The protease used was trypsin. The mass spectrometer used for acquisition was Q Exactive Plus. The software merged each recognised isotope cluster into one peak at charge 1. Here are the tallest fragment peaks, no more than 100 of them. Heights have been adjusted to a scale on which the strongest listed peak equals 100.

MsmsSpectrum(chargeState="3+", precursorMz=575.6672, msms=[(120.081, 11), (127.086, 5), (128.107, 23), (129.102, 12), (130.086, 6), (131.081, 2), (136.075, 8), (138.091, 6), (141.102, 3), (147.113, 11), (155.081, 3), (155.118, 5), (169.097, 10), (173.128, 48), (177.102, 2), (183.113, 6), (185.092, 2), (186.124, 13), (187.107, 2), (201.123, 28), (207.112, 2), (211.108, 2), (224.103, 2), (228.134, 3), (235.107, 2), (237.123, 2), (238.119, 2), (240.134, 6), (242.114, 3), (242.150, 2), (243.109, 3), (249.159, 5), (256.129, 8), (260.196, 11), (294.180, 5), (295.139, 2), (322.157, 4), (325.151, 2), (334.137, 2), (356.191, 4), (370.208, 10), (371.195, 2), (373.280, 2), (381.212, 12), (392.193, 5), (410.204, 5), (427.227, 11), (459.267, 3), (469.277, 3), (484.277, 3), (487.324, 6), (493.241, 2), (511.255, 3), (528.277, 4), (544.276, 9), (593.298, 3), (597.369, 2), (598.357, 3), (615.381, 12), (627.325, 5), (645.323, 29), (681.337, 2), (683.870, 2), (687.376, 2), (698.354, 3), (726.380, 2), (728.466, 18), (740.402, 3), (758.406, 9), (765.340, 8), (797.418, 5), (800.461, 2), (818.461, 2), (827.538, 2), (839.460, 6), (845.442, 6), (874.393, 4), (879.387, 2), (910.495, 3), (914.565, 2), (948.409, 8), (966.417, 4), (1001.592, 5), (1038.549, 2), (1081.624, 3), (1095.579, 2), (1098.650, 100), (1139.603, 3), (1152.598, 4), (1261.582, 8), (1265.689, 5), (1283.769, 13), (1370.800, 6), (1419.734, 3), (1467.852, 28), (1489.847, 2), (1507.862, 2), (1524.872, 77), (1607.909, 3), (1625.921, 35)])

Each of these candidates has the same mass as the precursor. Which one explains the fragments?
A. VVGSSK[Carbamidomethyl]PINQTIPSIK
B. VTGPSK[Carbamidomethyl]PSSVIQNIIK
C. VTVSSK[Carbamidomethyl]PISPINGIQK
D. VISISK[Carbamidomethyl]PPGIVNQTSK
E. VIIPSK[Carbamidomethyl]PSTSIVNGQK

B, peptide VTGPSK[Carbamidomethyl]PSSVIQNIIK. Matched b and y ions by option: 3 for A, 16 for B, 5 for C, 2 for D and 3 for E.

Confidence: fairly high, 90%
What each peak is:
* 127.086 = int(GP-CO)
* 129.102 = y1-H2O
* 130.086 = y1-NH3
* 147.113 = y1
* 155.081 = int(GP)
* 169.097 = int(SV-H2O)
* 173.128 = a2
* 183.113 = b2-H2O
* 185.092 = int(PS)
* 187.107 = int(SV)
* 201.123 = b2
* 224.103 = int(GPS-H2O)
* 228.134 = int(NI)
* 238.119 = int(TGP-H2O)
* 240.134 = b3-H2O
* 242.114 = int(GPS)
* 242.150 = int(IQ)
* 243.109 = int(QN)
* 256.129 = int(TGP)
* 260.196 = y2
* 356.191 = int(IQN)
* 370.208 = int(PSK[Carbamidomethyl])
* 373.280 = y3
* 427.227 = int(GPSK[Carbamidomethyl])
* 469.277 = int(IQNI)
* 484.277 = int(PSSVI)
* 487.324 = y4
* 598.357 = y5-NH3
* 615.381 = y5
* 728.466 = y6
* 827.538 = y7
* 914.565 = y8
* 1001.592 = y9
* 1081.624 = y10-NH3
* 1098.650 = y10
* 1283.769 = y11
* 1370.800 = y12
* 1467.852 = y13
* 1524.872 = y14
* 1607.909 = y15-H2O
* 1625.921 = y15